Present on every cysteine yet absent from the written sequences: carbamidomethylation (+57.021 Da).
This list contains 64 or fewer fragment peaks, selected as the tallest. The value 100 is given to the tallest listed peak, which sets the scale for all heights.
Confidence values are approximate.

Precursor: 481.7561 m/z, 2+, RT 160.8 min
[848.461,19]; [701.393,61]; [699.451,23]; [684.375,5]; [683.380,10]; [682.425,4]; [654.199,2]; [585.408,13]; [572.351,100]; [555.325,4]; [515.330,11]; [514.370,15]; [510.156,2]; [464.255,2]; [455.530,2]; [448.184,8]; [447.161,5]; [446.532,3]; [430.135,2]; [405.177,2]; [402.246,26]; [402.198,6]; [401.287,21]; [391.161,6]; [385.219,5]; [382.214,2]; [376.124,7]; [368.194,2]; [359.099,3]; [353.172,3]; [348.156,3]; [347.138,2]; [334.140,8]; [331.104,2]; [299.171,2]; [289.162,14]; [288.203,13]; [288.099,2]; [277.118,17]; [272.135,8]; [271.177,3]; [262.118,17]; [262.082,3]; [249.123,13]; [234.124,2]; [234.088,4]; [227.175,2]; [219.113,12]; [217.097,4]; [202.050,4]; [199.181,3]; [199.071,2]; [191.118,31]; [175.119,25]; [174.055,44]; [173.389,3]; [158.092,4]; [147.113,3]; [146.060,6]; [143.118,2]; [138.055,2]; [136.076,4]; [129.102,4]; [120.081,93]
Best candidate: [Carbamyl]-AFEGNIIR
Posterior probability: 45%
Competing matches: [Carbamyl]-AFEGNILR 45%
The sequence fits with Ile and with Leu.
Fragment annotation for the first candidate:
175.119,y1
288.203,y2
401.287,y3
515.330,y4
572.351,y5
701.393,y6
848.461,y7
262.118,b2
391.161,b3
448.184,b4
158.092,y1-17
271.177,y2-17
555.325,y5-17
683.380,y6-18
234.124,a2
199.181,II-28 internal
227.175,II internal
249.123,FE-28 internal
277.118,FE internal
334.140,FEG internal
120.081,F immonium

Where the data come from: Label-free metaproteomics of stool microbes from healthy volunteers and ulcerative colitis patients, run in parallel with 16S rRNA sequencing, to find proteins differing between the groups. A subset of samples was also enriched with a biotinylated fluorophosphonate probe to profile active serine hydrolases. Experimental condition: organism: human gut microbiota; material: fecal microbes (stool). The protein sample was treated with trypsin for digestion. MS/MS on Orbitrap Fusion, fragmentation by HCD.